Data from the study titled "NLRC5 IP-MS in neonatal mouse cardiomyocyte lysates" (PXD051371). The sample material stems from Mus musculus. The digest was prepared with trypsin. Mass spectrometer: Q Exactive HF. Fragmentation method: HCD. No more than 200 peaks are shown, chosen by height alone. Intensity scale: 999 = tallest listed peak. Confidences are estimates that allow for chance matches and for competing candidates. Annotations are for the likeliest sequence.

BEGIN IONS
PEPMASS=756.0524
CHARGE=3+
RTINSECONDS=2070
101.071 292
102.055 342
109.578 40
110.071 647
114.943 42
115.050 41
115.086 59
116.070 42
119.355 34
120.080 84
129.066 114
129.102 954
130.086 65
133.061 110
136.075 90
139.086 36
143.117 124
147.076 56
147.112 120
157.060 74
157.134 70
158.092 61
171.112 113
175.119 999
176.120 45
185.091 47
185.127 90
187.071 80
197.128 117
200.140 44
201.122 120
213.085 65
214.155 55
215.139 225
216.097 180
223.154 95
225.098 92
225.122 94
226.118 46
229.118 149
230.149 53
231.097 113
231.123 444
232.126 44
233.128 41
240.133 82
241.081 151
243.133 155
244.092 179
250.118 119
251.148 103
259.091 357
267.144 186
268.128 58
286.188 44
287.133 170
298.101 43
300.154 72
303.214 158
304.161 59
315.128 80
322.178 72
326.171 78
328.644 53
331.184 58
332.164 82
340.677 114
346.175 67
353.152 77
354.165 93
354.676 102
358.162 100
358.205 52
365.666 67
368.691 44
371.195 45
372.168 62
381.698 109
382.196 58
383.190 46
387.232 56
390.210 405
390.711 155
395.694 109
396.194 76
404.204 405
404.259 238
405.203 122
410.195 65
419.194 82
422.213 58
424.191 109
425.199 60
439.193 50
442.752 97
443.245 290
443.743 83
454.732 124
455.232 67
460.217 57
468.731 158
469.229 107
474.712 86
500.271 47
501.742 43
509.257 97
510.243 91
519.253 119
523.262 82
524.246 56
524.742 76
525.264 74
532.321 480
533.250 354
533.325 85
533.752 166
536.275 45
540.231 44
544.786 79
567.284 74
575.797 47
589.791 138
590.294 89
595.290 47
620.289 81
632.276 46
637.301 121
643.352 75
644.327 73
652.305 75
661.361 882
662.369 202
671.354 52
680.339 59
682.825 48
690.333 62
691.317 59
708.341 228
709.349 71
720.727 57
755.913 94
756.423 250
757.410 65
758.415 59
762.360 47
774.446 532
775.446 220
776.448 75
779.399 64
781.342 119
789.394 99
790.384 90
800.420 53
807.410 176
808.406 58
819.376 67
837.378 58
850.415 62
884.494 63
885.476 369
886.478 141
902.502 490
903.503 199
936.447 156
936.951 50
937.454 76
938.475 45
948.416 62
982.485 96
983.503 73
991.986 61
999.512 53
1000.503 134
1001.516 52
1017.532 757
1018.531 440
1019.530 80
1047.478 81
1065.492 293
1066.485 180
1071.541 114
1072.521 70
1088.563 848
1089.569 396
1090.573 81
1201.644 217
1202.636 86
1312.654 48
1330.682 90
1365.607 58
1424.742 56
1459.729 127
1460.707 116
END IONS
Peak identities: y1 +R = 175.119; y2 +K = 303.214; y3 +T = 404.259; y4 +Q = 532.321; y5 +E = 661.361; y5++ = 331.184; y6 +L = 774.446; y7 +Q = 902.502; y8 +D = 1017.532; y9 +A = 1088.563; y9++ = 544.786; y10 +L = 1201.644; y11 +E = 1330.682; y12 +E = 1459.729; b1 +[Formyl]-Q = 157.060; b3 +KH = 422.213; b5 +SQ = 637.301; b6 +A = 708.341; b6++ = 354.676; b7 +V = 807.410; b7++ = 404.204; b8 +E = 936.447; b8++ = 468.731; b9 +E = 1065.492; b9++ = 533.250; b10++ +L = 589.791; b12++ +AD = 682.825; b17++ = 982.485; y1-NH3 = 158.092; y2-NH3 = 286.188; y3-NH3 = 387.232; y5-H2O = 643.352; y5-NH3 = 644.327; y5-H2O++ = 322.178; y7-H2O = 884.494; y7-NH3 = 885.476; y7-H2O++ = 442.752; y7-NH3++ = 443.245; y8-H2O = 999.512; y8-NH3 = 1000.503; y8-H2O++ = 500.271; y9-NH3 = 1071.541; y9-NH3++ = 536.275; b2-H2O = 267.144; b2-NH3 = 268.128; b5-NH3 = 620.289; b6-H2O = 690.333; b6-NH3 = 691.317; b7-H2O = 789.394; b7-NH3 = 790.384; b7-NH3++ = 395.694; b8-NH3++ = 460.217; b9-H2O = 1047.478; b9-H2O++ = 524.246; b9-NH3++ = 524.742; a1 = 129.066; int AV-CO = 143.117; int LA-CO = 157.134; int AV = 171.112; int LA = 185.127; int AD = 187.071; int VE-CO = 201.122; int EL-CO = 215.139; int SQ = 216.097; int HS = 225.098; int EL-H2O = 225.122; int VE = 229.118; int TK = 230.149; int EE-CO = 231.097; int EE-H2O = 241.081; int EL = 243.133; int DQ = 244.092; int EE = 259.091; int SQA = 287.133; int AVE = 300.154; int ADQ = 315.128; int VEE = 358.162; int QTK = 358.205; int HSQA = 424.191; Imm-Q = 101.071; Imm-E = 102.055; Imm-H = 110.071; y1 isotope = 176.120; b7-NH3++ isotope = 396.194; y7-NH3++ isotope = 443.743; b8++ isotope = 469.229; y4 isotope = 533.325; b9++ isotope = 533.752; b10++ isotope = 590.294; y5 isotope = 662.369; b6 isotope = 709.349; y6 isotope = 775.446; y6 2nd isotope = 776.448; b7 isotope = 808.406; y7-NH3 isotope = 886.478; y7 isotope = 903.503; b8 isotope = 937.454; y8 isotope = 1018.531; y8 2nd isotope = 1019.530; y9 isotope = 1089.569; y9 2nd isotope = 1090.573
Proposed peptides:
1) [Formyl]-QKHSQAVEELADQLEQTKR (good)
PTMs: formylation on the N-terminus
Formula: C94H156N30O35
Protein match: Myosin-9 (Myh9, Q8VDD5)
Position in protein: 1192-1210
Order not shown by the fragments: K2-H3, S4-Q5